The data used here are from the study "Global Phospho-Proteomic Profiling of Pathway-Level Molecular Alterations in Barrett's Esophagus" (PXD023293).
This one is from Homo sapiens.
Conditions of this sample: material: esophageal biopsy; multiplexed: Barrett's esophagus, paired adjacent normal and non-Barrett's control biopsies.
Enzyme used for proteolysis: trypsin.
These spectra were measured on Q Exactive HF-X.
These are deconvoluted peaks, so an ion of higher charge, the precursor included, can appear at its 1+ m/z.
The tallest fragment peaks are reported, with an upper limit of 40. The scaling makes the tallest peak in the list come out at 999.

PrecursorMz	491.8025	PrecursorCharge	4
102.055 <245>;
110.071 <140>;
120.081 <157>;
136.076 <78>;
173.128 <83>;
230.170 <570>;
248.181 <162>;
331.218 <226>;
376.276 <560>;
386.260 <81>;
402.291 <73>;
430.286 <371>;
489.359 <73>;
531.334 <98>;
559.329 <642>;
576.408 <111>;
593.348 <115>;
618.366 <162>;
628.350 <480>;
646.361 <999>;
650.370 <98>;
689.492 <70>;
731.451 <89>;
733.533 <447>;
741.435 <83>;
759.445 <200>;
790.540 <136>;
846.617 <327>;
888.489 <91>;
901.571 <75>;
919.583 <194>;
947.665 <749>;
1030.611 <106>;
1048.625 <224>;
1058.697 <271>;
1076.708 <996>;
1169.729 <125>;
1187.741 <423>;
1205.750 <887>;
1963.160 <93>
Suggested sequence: [TMT6plex]-TVESLEETLK[TMT6plex]K[TMT6plex]
Assignment confidence: 0.99
Modified residues: a TMT 6/10/11-plex tag on the N-terminus, a TMT 6/10/11-plex tag on K10 and a TMT 6/10/11-plex tag on K11
Error: -0.1 ppm
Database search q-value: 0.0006
Protein match: Prostaglandin reductase 1 (PTGR1, Q14914)
Residues: 195-205
Measured neutral mass: 1963.181 Da
Order not fixed by the main ion series: none
Assigned peaks:
102.055 <245> Imm-E;
110.071 <140> unassigned;
120.081 <157> unassigned;
136.076 <78> unassigned;
173.128 <83> unassigned;
230.170 <570> tag ion;
248.181 <162> unassigned;
331.218 <226> b1;
376.276 <560> y1;
386.260 <81> unassigned;
402.291 <73> a2;
430.286 <371> b2;
489.359 <73> unassigned;
531.334 <98> a3;
559.329 <642> b3;
576.408 <111> unassigned;
593.348 <115> unassigned;
618.366 <162> a4;
628.350 <480> b4-H2O;
646.361 <999> b4;
650.370 <98> unassigned;
689.492 <70> unassigned;
731.451 <89> a5;
733.533 <447> y2;
741.435 <83> b5-H2O;
759.445 <200> b5;
790.540 <136> unassigned;
846.617 <327> y3;
888.489 <91> b6;
901.571 <75> unassigned;
919.583 <194> unassigned;
947.665 <749> y4;
1030.611 <106> unassigned;
1048.625 <224> unassigned;
1058.697 <271> y5-H2O;
1076.708 <996> y5;
1169.729 <125> unassigned;
1187.741 <423> y6-H2O;
1205.750 <887> y6;
1963.160 <93> unassigned